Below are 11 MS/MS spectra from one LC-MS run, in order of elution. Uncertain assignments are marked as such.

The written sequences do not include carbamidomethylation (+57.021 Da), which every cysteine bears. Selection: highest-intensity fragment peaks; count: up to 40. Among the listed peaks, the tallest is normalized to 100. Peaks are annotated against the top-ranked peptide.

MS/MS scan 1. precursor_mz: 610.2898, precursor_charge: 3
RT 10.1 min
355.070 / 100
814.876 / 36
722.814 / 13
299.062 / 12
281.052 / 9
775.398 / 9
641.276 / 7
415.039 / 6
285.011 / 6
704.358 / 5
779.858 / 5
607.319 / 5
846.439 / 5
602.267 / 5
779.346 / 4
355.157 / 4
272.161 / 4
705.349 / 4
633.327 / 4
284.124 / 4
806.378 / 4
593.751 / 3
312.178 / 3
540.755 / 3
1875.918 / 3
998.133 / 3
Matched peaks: 312.178 = y2 | 641.276 = y10++ | 722.814 = y11++ | 814.876 = y13++ | 272.161 = b3
ID: TVAIYSDEDRTHEHR (prob. 0.90)
Chemical formula: C76H117N25O28; Calculated monoisotopic mass: 1827.8500 Da; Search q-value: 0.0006; Organism: Myxococcus xanthus

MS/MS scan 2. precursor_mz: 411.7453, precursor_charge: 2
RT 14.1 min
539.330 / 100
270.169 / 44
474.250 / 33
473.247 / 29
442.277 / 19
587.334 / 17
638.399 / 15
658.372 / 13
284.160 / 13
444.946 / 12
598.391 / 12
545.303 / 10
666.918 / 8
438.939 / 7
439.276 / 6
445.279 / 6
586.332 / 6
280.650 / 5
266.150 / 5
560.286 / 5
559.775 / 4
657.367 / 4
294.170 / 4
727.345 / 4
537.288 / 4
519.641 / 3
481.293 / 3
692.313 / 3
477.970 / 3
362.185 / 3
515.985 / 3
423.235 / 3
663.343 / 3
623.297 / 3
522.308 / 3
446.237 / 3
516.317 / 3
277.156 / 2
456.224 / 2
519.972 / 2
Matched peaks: 442.277 = y4 | 539.330 = y5 | 270.169 = y5++ | 638.399 = y6 | 284.160 = b3 | 522.308 = y5-NH3 | 266.150 = b3-H2O
ID: SPVPPAVR (prob. 0.90)
Chemical formula: C37H63N11O10; Calculated monoisotopic mass: 821.4759 Da; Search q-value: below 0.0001; Organism: Myxococcus xanthus

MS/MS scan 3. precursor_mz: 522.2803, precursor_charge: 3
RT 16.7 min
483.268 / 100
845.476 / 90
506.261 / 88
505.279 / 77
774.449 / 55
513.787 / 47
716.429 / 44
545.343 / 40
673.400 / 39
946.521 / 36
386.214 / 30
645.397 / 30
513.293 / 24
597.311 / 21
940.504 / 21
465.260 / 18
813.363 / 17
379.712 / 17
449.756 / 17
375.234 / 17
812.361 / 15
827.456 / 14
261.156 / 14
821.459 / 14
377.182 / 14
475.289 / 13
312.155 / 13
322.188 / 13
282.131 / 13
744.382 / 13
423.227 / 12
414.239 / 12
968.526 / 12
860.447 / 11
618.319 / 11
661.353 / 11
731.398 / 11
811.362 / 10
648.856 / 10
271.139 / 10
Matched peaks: 386.214 = y3 | 483.268 = y4 | 597.311 = y5 | 744.382 = y6 | 940.504 = y8 | 648.856 = y11++ | 821.459 = b9 | 968.526 = b10 | 465.260 = y4-H2O
ID: GGGPVEKPVFNPPNR (prob. 0.90)
Chemical formula: C70H109N21O20; Calculated monoisotopic mass: 1563.8158 Da; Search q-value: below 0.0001; Organism: Myxococcus xanthus
Probably co-isolated: GAAATQGISLR (2+), giving 271.139 = b4 | 375.234 = y3 | 545.343 = y5 | 673.400 = y6 | 774.449 = y7

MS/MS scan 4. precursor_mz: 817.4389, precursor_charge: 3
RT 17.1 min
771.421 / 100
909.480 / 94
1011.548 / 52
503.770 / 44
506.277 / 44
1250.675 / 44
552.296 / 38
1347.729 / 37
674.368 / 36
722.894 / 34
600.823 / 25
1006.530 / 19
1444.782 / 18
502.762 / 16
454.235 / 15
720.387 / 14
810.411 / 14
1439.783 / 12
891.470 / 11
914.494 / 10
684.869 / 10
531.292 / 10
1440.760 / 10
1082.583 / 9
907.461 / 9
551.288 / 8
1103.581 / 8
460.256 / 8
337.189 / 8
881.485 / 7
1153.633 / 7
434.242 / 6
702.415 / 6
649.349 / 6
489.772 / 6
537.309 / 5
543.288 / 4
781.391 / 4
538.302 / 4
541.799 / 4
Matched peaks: 702.415 = y6 | 914.494 = y8 | 1011.548 = y9 | 506.277 = y9++ | 1082.583 = y10 | 541.799 = y10++ | 1153.633 = y11 | 1250.675 = y12 | 1347.729 = y13 | 674.368 = y13++ | 1444.782 = y14 | 722.894 = y14++ | 771.421 = y15++ | 537.309 = b5 | 810.411 = b8 | 909.480 = b9 | 1006.530 = b10 | 503.770 = b10++ | 1103.581 = b11 | 552.296 = b11++ | 600.823 = b12++ | 649.349 = b13++ | 684.869 = b14++ | 720.387 = b15++ | 891.470 = b9-H2O | 543.288 = b11-H2O++ | 881.485 = a9 | 337.189 = int. PPAA | 434.242 = int. PPPAA | 460.256 = int. PPPPA | 531.292 = int. PPPPAA
ID: KHASLTGDVPPPPAAPPDVKAEQK (prob. 0.90)
Chemical formula: C109H176N30O34; Calculated monoisotopic mass: 2449.2965 Da; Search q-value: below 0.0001; Organism: Myxococcus xanthus

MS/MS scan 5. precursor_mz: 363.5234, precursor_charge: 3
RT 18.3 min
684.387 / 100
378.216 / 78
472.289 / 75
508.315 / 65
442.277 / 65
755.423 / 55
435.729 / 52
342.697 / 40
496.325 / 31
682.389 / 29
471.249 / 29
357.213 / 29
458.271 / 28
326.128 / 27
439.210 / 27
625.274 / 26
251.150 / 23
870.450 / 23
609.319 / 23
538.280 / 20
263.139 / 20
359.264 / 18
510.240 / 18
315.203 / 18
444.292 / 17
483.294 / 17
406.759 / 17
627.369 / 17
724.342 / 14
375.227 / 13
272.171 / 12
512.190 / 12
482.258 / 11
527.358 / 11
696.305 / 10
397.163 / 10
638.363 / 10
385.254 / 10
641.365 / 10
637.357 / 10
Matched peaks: 359.264 = y3 | 496.325 = y4 | 627.369 = y5 | 684.387 = y6 | 342.697 = y6++ | 755.423 = y7 | 378.216 = y7++ | 870.450 = y8 | 435.729 = y8++ | 471.249 = y9++ | 326.128 = int. GMH | 397.163 = int. AGMH | 439.210 = int. GMHL
ID: FADAGMHLVK (prob. 0.99)
Chemical formula: C49H77N13O13S; Calculated monoisotopic mass: 1087.5485 Da; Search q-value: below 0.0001; Organism: Myxococcus xanthus

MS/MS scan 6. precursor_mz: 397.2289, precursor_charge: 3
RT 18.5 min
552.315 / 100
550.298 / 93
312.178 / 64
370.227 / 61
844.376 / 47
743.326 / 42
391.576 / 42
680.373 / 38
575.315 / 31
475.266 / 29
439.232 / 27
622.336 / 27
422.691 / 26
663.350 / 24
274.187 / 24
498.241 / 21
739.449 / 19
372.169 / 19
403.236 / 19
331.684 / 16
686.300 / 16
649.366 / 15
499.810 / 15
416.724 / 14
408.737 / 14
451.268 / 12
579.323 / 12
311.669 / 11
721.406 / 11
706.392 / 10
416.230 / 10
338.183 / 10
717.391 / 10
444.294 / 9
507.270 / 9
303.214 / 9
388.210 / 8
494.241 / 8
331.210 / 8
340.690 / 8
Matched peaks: 303.214 = y2 | 475.266 = y4 | 622.336 = y5 | 311.669 = y5++ | 721.406 = y6 | 416.230 = y7-H2O++ | 416.724 = y7-NH3++ | 451.268 = b4-H2O
ID: QVIQVFGDRK (prob. 0.90)
Chemical formula: C53H88N16O15; Calculated monoisotopic mass: 1188.6615 Da; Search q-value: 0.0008; Organism: Myxococcus xanthus

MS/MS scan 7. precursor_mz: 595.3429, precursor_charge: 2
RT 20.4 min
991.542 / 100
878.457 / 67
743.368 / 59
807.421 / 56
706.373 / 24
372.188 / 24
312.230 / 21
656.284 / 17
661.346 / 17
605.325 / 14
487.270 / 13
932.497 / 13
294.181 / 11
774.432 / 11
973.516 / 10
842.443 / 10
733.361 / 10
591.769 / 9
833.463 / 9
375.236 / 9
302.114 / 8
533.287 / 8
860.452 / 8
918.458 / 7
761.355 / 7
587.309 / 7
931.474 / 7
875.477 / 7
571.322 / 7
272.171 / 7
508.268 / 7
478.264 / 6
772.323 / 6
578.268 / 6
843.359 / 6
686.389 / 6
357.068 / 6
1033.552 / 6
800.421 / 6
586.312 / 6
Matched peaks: 375.236 = y3 | 605.325 = y5 | 706.373 = y6 | 807.421 = y7 | 878.457 = y8 | 991.542 = y9 | 312.230 = b3 | 587.309 = y5-H2O | 860.452 = y8-H2O | 487.270 = y9-H2O++
ID: VVLATTTELSR (prob. 0.99)
Chemical formula: C51H92N14O18; Calculated monoisotopic mass: 1188.6714 Da; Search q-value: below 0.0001; Organism: Myxococcus xanthus
Probably co-isolated: SATGTLQQVMR (2+), giving 533.287 = y4 | 661.346 = y5 | 774.432 = y6 | 875.477 = y7 | 932.497 = y8 | 1033.552 = y9

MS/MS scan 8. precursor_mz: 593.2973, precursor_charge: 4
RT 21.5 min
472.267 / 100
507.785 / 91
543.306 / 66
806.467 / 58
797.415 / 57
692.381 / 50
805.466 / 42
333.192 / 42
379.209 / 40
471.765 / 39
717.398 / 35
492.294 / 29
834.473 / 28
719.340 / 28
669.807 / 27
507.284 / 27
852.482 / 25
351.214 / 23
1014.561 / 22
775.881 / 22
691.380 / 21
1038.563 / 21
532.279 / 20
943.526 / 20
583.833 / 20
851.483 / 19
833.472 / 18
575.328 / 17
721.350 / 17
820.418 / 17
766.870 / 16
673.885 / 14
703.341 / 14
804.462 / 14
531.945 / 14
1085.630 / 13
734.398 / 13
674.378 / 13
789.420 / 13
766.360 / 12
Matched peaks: 669.807 = y10++ | 719.340 = y11++ | 775.881 = y12++ | 721.350 = b8 | 820.418 = b9 | 766.870 = y12-H2O++ | 703.341 = b8-H2O | 1014.561 = b11-H2O
ID: PPGEAPATVLVTDDDERFRER (prob. 0.60)

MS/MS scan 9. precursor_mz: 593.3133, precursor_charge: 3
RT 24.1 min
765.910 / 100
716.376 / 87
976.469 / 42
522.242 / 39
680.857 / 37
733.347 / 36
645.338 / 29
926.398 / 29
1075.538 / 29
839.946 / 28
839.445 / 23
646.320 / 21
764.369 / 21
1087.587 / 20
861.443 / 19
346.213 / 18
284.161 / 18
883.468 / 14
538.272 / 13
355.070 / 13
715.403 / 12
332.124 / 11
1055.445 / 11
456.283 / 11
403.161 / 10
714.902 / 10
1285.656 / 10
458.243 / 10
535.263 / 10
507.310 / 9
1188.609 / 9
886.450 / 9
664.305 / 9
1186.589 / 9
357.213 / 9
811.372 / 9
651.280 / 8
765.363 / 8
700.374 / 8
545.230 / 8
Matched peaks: 522.242 = y4 | 651.280 = y5 | 764.369 = y6 | 1087.587 = y9 | 714.902 = y13++ | 458.243 = y4-CH4SO | 700.374 = y6-CH4SO | 332.124 = b3-H2O | 403.161 = b4-H2O | 545.230 = b6-H2O | 883.468 = b9-H2O | 715.403 = y13++ isotope
ID: EGYAAAKPIILEPMM[Oxidation]K (prob. 0.45) / EGYAAAKPIILEPM[Oxidation]MK (prob. 0.45)
Organism: Myxococcus xanthus

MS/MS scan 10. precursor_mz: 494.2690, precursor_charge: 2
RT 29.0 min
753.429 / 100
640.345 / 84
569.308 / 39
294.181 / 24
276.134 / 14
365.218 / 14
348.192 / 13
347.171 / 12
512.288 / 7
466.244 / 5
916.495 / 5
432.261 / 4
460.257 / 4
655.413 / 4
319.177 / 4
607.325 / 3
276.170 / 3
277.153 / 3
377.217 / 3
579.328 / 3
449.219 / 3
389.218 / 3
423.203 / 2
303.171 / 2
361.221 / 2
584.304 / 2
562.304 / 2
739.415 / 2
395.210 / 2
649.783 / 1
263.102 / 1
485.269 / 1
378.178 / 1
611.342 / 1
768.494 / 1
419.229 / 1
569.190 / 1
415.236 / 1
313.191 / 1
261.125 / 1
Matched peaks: 294.181 = y2 | 365.218 = y3 | 512.288 = y4 | 569.308 = y5 | 640.345 = y6 | 753.429 = y7 | 377.217 = y7++ | 916.495 = y8 | 348.192 = b3 | 419.229 = b4 | 276.170 = y2-H2O | 277.153 = y2-NH3 | 276.134 = int. AGF | 347.171 = int. AGFA | 389.218 = int. LAGF | 423.203 = int. GFAF
ID: AYLAGFAFK (prob. 0.99)
Chemical formula: C50H70N10O11; Calculated monoisotopic mass: 986.5226 Da; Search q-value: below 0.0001; Organism: Myxococcus xanthus

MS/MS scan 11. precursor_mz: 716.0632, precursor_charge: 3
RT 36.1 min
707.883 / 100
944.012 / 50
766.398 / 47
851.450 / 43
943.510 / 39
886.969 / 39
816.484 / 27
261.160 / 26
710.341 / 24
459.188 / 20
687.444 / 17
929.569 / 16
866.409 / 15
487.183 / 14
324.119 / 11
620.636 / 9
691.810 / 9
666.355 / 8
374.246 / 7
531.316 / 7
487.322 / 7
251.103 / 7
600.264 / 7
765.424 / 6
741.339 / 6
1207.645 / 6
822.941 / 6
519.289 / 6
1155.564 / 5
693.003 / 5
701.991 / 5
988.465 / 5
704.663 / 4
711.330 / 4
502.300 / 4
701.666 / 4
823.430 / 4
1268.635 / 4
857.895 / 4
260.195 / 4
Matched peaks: 531.316 = y10++ | 766.398 = y14++ | 822.941 = y15++ | 851.450 = y16++ | 943.510 = y18++ | 261.160 = b2 | 374.246 = b3 | 502.300 = b5 | 944.012 = y18++ isotope
ID: FLLAGLPEEDRIAFLSAAGR (prob. 0.90)
Chemical formula: C98H156N26O28; Calculated monoisotopic mass: 2145.1582 Da; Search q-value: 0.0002; Organism: Myxococcus xanthus
Probably co-isolated: QPDYLESLGGLLK (2+), giving 260.195 = y2 | 487.322 = y5 | 687.444 = y7 | 816.484 = y8 | 929.569 = y9

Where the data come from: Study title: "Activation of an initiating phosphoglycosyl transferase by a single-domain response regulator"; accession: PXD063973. The sample was obtained from Myxococcus xanthus DK 1622. Experimental condition: strain: DK1622 background; material: cells. Proteolysis: trypsin. For these measurements the instrument was Orbitrap Exploris 480 and fragmentation was done by HCD.